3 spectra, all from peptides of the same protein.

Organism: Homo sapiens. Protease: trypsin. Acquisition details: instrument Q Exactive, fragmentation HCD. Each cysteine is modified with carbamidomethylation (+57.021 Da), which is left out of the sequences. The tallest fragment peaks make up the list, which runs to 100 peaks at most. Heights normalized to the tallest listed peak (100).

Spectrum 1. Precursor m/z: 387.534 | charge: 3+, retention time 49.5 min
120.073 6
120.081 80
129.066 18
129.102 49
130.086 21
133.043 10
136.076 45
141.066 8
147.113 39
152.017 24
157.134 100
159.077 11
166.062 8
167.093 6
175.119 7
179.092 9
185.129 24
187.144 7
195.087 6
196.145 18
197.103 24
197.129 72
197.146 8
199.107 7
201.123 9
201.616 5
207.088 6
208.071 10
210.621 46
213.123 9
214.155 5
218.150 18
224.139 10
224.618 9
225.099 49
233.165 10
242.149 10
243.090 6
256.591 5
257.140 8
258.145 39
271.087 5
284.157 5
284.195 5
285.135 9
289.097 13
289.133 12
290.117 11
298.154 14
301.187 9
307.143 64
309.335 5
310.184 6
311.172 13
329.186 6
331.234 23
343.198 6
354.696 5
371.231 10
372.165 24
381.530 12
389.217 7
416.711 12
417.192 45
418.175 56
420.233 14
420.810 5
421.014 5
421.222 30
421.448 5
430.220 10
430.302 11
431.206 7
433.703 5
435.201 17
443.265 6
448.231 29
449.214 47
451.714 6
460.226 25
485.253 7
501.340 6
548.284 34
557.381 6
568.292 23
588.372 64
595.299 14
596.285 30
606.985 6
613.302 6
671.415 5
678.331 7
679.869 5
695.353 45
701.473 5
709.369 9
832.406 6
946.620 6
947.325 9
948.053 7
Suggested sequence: QLSHFLQCK (confidence 99%)
Annotated peaks:
- 120.081: immonium F
- 129.102: y1-H2O
- 130.086: y1-NH3
- 133.043: immonium C(cam)
- 147.113: y1
- 214.155: a2
- 224.139: b2-H2O
- 224.618: b4-H2O^2
- 242.149: b2
- 289.133: y2-H2O
- 290.117: y2-NH3
- 298.154: b5-H2O^2
- 301.187: a3
- 307.143: y2
- 311.172: b3-H2O
- 329.186: b3
- 354.696: b6-H2O^2
- 372.165: SHF internal
- 381.530: parent-H2O^3
- 389.217: FLQ internal
- 416.711: y6^2
- 417.192: y3-H2O
- 418.175: y3-NH3
- 435.201: y3
- 448.231: b4-H2O
- 449.214: b4-NH3
- 451.714: y7-NH3^2
- 460.226: y7^2
- 485.253: LSHF internal
- 548.284: y4
- 595.299: b5-H2O
- 596.285: b5-NH3
- 613.302: b5
- 678.331: y5-NH3
- 695.353: y5
- 709.369: b6-NH3
- 832.406: y6

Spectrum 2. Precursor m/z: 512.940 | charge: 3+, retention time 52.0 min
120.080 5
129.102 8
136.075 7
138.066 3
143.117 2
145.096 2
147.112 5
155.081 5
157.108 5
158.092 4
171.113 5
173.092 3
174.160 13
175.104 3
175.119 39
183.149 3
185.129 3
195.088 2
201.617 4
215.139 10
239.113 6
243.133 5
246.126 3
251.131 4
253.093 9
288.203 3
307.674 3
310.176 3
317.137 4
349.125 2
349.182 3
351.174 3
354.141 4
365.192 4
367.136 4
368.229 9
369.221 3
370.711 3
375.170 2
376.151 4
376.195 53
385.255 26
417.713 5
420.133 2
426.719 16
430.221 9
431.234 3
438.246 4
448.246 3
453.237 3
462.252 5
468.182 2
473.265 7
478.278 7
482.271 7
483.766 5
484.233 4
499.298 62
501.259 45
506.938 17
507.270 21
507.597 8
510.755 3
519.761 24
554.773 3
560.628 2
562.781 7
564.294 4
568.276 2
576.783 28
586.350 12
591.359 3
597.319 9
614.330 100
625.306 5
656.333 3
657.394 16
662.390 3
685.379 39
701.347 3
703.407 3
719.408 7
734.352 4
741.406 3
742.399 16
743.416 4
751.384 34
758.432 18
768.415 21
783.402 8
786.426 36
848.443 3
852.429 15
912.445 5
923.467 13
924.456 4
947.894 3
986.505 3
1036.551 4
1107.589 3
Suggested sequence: RCLALATHDNPLR (confidence 99%)
Annotated peaks:
- 145.096: AT-CO internal
- 155.081: AT-H2O internal
- 157.108: y1-H2O
- 158.092: y1-NH3
- 173.092: AT internal
- 175.119: y1
- 185.129: LA internal
- 239.113: TH internal
- 251.131: b4^2
- 253.093: HD internal
- 288.203: y2
- 307.674: b5^2
- 317.137: b2
- 354.141: THD internal
- 367.136: HDN internal
- 368.229: y3-NH3
- 376.195: y6^2
- 385.255: y3
- 417.713: y7-H2O^2
- 426.719: y7^2
- 430.221: b3
- 453.237: b8-H2O^2
- 462.252: b8^2
- 468.182: THDN internal
- 473.265: a4
- 482.271: y4-NH3
- 484.233: b4-NH3
- 499.298: y4
- 501.259: b4
- 506.938: parent-H2O^3
- 507.270: parent-NH3^3
- 510.755: b9-H2O^2
- 519.761: b9^2
- 576.783: b10^2
- 597.319: b5-NH3
- 614.330: y5
- 625.306: b11^2
- 685.379: b6
- 734.352: y6-NH3
- 751.384: y6
- 758.432: a7
- 768.415: b7-H2O
- 786.426: b7
- 852.429: y7
- 923.467: y8
- 1036.551: y9
- 1107.589: y10

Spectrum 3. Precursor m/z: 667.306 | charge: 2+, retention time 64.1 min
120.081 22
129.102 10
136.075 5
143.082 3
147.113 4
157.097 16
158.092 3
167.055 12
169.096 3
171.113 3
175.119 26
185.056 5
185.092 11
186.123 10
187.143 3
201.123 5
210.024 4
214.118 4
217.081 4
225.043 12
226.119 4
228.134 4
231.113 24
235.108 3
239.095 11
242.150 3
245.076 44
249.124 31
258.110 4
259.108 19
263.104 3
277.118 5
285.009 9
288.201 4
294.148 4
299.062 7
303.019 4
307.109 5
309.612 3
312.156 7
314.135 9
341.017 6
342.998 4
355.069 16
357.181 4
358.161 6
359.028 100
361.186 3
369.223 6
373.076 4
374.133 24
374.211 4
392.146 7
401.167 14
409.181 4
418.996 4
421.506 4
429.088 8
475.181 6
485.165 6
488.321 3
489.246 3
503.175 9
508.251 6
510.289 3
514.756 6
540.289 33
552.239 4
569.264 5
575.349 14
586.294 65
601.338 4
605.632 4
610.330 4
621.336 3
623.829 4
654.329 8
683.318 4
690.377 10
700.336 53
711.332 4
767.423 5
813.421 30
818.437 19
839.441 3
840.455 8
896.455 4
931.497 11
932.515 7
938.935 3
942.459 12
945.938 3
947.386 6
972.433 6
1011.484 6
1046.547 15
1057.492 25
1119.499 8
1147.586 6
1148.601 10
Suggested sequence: EFDELNPS[+27.9949]AQR (confidence 90%)
Annotated peaks:
- 120.081: immonium F
- 158.092: y1-NH3
- 175.119: y1
- 249.124: a2
- 259.108: b2-H2O
- 277.118: b2
- 358.161: DEL internal
- 374.133: b3-H2O
- 374.211: y3
- 392.146: b3
- 489.246: y4
- 503.175: b4-H2O
- 569.264: y5-NH3
- 586.294: y5
- 700.336: y6
- 813.421: y7
- 942.459: y8
- 1057.492: y9

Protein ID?
Sarcoplasmic/endoplasmic reticulum calcium ATPase 2 (ATP2A2, P16615).

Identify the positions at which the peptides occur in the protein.
RCLALATHDNPLR (559-571), EFDELNPSAQR (656-666), QLSHFLQCK (868-876).

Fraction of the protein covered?
Coverage: 33 of 1042 residues, 3%.